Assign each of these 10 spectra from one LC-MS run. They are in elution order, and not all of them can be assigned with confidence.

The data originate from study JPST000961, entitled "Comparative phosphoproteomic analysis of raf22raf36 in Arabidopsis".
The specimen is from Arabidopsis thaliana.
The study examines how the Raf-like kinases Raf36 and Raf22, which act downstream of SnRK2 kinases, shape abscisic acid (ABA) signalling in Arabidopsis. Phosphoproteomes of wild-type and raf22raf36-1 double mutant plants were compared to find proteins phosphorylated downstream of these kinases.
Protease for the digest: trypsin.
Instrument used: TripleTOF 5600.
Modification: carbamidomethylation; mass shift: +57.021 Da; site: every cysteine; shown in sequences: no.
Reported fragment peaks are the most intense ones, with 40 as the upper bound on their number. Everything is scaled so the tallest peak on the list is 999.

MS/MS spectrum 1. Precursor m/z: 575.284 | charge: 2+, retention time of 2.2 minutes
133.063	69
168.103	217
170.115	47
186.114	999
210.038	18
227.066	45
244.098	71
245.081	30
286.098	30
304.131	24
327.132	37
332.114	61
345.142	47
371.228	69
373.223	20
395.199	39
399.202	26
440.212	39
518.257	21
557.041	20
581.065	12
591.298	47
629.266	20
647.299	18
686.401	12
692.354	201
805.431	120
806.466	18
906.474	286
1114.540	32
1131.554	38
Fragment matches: 591.298 [y5]; 692.354 [y6 +T]; 805.431 [y7 +I]; 906.474 [y8 +T]; 244.098 [b2 +DQ]; 345.142 [b3 +T]; 371.228 [y3-H2O]; 227.066 [b2-NH3]; 327.132 [b3-H2O]; 440.212 [b4-H2O]; 629.266 [b6-NH3]
Peptide: DQTITSDEIK [strong, 90%]
Mods: none
Explained intensity: 36%

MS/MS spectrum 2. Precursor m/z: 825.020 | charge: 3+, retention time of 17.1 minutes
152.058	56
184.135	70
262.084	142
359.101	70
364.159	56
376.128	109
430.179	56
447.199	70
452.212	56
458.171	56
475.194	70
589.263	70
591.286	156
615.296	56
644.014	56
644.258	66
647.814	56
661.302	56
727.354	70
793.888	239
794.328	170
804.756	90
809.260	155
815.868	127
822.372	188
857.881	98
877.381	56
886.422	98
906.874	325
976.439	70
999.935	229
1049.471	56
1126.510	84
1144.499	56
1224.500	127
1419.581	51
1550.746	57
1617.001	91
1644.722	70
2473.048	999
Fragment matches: 1224.500 [y10]; 794.328 [y13^2 +PEH]; 906.874 [y15^2 +PQ]; 999.935 [y17^2 +SV]; 1049.471 [y18^2 +V]; 262.084 [b2 +M[Oxidation]N]; 376.128 [b4 +GG]; 475.194 [b5 +V]; 661.302 [b7 +SV]; 886.422 [b9 +PQ]; 1126.510 [y10-H3PO4]; 857.881 [y15-H3PO4^2]; 359.101 [b4-NH3]; 458.171 [b5-NH3]; 2473.048 [precursor]
Peptide: M[Oxidation]NGGVSVPQPEHPETDQRS[Phospho]PQS [moderate, 75%]; alternatively M[Oxidation]NGGVSVPQPEHPET[Phospho]DQRSPQS [very weak, 10%]

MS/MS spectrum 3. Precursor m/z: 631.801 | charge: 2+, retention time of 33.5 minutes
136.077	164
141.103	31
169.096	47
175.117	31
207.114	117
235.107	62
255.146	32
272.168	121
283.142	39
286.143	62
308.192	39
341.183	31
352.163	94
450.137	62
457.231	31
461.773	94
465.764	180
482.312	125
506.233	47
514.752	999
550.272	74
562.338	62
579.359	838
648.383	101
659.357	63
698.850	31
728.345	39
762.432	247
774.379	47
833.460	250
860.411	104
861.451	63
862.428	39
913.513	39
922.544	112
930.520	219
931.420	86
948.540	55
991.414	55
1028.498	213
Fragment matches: 175.117 [y1 +R]; 272.168 [y2 +P]; 482.312 [y4 +PL]; 579.359 [y5 +P]; 860.411 [y7 +NS[Phospho]]; 1028.498 [y9 +PA]; 514.752 [y9^2]; 550.272 [y10^2 +A]; 235.107 [b2 +YA]; 991.414 [b9]; 255.146 [y2-NH3]; 562.338 [y5-NH3]; 648.383 [y6-H3PO4]; 728.345 [y6-H2O]; 762.432 [y7-H3PO4]; 833.460 [y8-H3PO4]; 930.520 [y9-H3PO4]; 465.764 [y9-H3PO4^2]; 506.233 [y9-NH3^2]; 207.114 [a2]; 141.103 [int AP-CO]; 169.096 [int AP]; 283.142 [int PAN]; 450.137 [int PANS[Phospho]]; 136.077 [Imm-Y]
Peptide: YAPANS[Phospho]PPLPR [very strong, 98%]
Mods: phosphorylation on S6
Explained intensity: 83%

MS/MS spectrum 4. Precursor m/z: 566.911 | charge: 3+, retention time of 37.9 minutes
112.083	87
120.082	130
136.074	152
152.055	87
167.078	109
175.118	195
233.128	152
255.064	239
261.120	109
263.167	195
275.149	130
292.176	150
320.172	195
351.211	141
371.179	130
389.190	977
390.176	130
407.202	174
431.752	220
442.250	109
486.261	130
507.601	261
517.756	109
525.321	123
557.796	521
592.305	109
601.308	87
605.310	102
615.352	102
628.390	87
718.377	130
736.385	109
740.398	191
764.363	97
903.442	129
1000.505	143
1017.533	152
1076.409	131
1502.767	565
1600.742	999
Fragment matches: 175.118 [y1 +R]; 525.321 [y4 +PPR]; 263.167 [y4^2]; 320.172 [b2 +RY]; 407.202 [b3 +S]; 601.308 [b5 +PP]; 764.363 [b6 +Y]; 389.190 [b3-H2O]; 390.176 [b3-NH3]; 1076.409 [b8-H3PO4]; 292.176 [a2]; 351.211 [int PPR]; 136.074 [Imm-Y]
Peptide: RYSPPYY[Phospho]S[Phospho]PPRR [moderate, 80%]; alternatively RYSPPY[Phospho]YS[Phospho]PPRR [very weak, 10%]; alternatively RYS[Phospho]PPYYS[Phospho]PPRR [very weak, 10%]

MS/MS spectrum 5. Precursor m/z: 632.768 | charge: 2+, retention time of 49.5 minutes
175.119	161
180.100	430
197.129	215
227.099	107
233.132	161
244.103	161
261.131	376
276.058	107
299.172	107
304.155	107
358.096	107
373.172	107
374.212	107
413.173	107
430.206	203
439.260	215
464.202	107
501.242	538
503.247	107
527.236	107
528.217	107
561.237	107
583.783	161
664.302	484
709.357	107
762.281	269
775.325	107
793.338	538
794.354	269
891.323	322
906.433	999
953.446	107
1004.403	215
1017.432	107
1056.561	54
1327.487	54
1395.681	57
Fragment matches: 175.119 [y1 +R]; 762.281 [y6]; 891.323 [y7 +E]; 1004.403 [y8 +L]; 261.131 [b2 +LM[Oxidation]]; 374.212 [b3 +L]; 503.247 [b4 +E]; 430.206 [y4-H3PO4]; 501.242 [y5-H3PO4]; 664.302 [y6-H3PO4]; 793.338 [y7-H3PO4]; 906.433 [y8-H3PO4]; 527.236 [y9-H3PO4^2]; 197.129 [b2-CH4SO]; 233.132 [a2]; 583.783 [precursor-H3PO4^2]
Peptide: LM[Oxidation]LEYAGS[Phospho]ER [very strong, 99%]
Mods: oxidation on M2 and phosphorylation on S8
Explained intensity: 64%

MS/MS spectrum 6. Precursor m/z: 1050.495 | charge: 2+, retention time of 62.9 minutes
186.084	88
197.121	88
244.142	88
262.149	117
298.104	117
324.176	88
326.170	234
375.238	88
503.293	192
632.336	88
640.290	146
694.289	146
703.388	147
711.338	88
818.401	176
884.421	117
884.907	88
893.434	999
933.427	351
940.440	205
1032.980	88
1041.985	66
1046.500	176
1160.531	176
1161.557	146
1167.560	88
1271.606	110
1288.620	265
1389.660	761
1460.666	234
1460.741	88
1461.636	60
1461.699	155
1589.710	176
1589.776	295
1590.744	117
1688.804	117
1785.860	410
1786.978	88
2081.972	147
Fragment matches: 262.149 [y2 +SR]; 375.238 [y3 +I]; 503.293 [y4 +Q]; 632.336 [y5 +E]; 818.401 [y7 +DA]; 933.427 [y8 +D]; 1046.500 [y9 +L]; 1288.620 [y11 +QN]; 1389.660 [y12 +T]; 1589.710 [y14 +EA]; 1688.804 [y15 +V]; 1785.860 [y16 +P]; 893.434 [y16^2]; 186.084 [b2 +NA]; 640.290 [b6]; 711.338 [b7 +A]; 940.440 [b9 +TQ]; 1167.560 [b11 +NL]; 244.142 [y2-H2O]; 1271.606 [y11-NH3]; 884.421 [y16-H2O^2]; 884.907 [y16-NH3^2]; 298.104 [b3-NH3]; 1041.985 [precursor-NH3^2]; 326.170 [int EPV]
Peptide: NAEPVEATQNLDDAEQISR [very strong, 99%]
Mods: none
Explained intensity: 72%

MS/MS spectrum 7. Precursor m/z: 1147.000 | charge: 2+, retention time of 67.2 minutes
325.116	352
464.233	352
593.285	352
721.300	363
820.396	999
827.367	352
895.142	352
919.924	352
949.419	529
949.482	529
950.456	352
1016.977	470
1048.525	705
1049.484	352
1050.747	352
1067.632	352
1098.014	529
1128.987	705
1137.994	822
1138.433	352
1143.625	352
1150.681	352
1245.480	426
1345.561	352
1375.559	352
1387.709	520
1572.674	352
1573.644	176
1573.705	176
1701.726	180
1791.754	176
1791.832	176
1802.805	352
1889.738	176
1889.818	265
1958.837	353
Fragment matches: 464.233 [y4]; 593.285 [y5 +E]; 820.396 [y7 +VQ]; 1048.525 [y9 +VE]; 1387.709 [y12 +PEI]; 1701.726 [y14 +M[Oxidation]S[Phospho]]; 1802.805 [y15 +T]; 1889.818 [y16 +S]; 1245.480 [b10]; 1572.674 [b13 +VEV]; 1958.837 [b16 +QEE]; 1791.832 [y16-H3PO4]; 721.300 [b6-H2O]; 1098.014 [precursor-H3PO4^2]; 1137.994 [precursor-H2O^2]
Peptide: FQQSTM[Oxidation]S[Phospho]PEIVEVQEESTK [strong, 90%]
Mods: oxidation on M6 and phosphorylation on S7
Explained intensity: 47%

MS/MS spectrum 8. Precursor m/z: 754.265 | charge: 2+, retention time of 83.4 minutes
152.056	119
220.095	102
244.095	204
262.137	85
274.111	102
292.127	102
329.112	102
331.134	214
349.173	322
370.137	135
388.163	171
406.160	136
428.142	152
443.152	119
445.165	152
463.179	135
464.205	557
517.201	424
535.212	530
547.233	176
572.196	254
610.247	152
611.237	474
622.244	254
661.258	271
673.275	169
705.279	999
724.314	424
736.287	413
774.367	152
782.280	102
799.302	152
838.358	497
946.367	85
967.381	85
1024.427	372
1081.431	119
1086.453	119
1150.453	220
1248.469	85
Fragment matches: 262.137 [y2 +DK]; 349.173 [y3 +S]; 464.205 [y4 +D]; 611.237 [y5 +M[Oxidation]]; 724.314 [y6 +L]; 838.358 [y7 +N]; 1024.427 [y9 +GE]; 1081.431 [y10 +G]; 1248.469 [y11 +S[Phospho]]; 547.233 [y5-CH4SO]; 774.367 [y7-CH4SO]; 1150.453 [y11-H3PO4]; 329.112 [b4-H3PO4]; 443.152 [b6-H3PO4]; 572.196 [b7-H3PO4]; 946.367 [b10-H3PO4]; 705.279 [precursor-H3PO4^2]; 244.095 [int EN]
Peptide: SGDS[Phospho]GGENLM[Oxidation]DSDK [moderate, 75%]; alternatively S[Phospho]GDSGGENLM[Oxidation]DSDK [very weak, 20%]

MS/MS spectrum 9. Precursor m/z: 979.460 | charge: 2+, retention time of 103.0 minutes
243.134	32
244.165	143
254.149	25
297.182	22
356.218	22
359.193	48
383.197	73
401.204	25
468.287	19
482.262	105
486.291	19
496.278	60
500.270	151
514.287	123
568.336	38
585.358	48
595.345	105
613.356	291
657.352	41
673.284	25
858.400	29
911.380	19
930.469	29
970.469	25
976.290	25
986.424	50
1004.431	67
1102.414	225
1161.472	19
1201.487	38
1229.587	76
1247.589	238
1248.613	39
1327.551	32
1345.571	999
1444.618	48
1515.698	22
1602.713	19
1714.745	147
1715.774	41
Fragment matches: 244.165 [y2 +PK]; 359.193 [y3 +D]; 657.352 [y6 +GQL]; 911.380 [y8 +SS[Phospho]]; 1161.472 [y10 +SY]; 1345.571 [y12 +PS]; 673.284 [y12^2]; 1444.618 [y13 +V]; 1515.698 [y14 +A]; 1602.713 [y15 +S]; 1715.774 [y16 +L]; 858.400 [y16^2]; 243.134 [b2 +LE]; 356.218 [b3 +L]; 514.287 [b5 +SA]; 613.356 [b6 +V]; 1714.745 [b16]; 1247.589 [y12-H3PO4]; 1327.551 [y12-H2O]; 496.278 [b5-H2O]; 595.345 [b6-H2O]; 486.291 [a5]; 585.358 [a6]; 930.469 [precursor-H3PO4^2]; 970.469 [precursor-H2O^2]; 401.204 [int ELSA]
Peptide: LELSAVPSSYSS[Phospho]GQLDPK [weak, 40%]; alternatively LELSAVPSSYS[Phospho]SGQLDPK [weak, 40%]; alternatively LELSAVPSSY[Phospho]SSGQLDPK [very weak, 10%]; alternatively LELSAVPSS[Phospho]YSSGQLDPK [very weak, 5%]

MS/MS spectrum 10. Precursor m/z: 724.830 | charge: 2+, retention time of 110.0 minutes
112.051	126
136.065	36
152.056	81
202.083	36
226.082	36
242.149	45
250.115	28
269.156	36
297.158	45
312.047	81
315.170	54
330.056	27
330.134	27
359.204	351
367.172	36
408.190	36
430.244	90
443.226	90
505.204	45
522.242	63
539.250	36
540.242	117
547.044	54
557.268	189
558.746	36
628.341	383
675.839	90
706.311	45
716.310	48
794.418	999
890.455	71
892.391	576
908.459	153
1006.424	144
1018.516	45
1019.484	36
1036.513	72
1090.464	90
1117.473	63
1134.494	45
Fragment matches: 359.204 [y3 +PSR]; 430.244 [y4 +A]; 628.341 [y6 +PT]; 892.391 [y8 +PS[Phospho]]; 1006.424 [y9 +N]; 1134.494 [y10 +Q]; 202.083 [b3 +GGS]; 315.170 [b4 +L]; 443.226 [b5 +Q]; 557.268 [b6 +N]; 1090.464 [b11]; 794.418 [y8-H3PO4]; 908.459 [y9-H3PO4]; 1036.513 [y10-H3PO4]; 1117.473 [y10-NH3]; 558.746 [y10-H2O^2]; 297.158 [b4-H2O]; 540.242 [b6-NH3]; 675.839 [precursor-H3PO4^2]; 716.310 [precursor-NH3^2]; 242.149 [int LQ]
Peptide: GGSLQNPS[Phospho]PTAPSR [very strong, 99%]
Mods: phosphorylation on S8
Explained intensity: 80%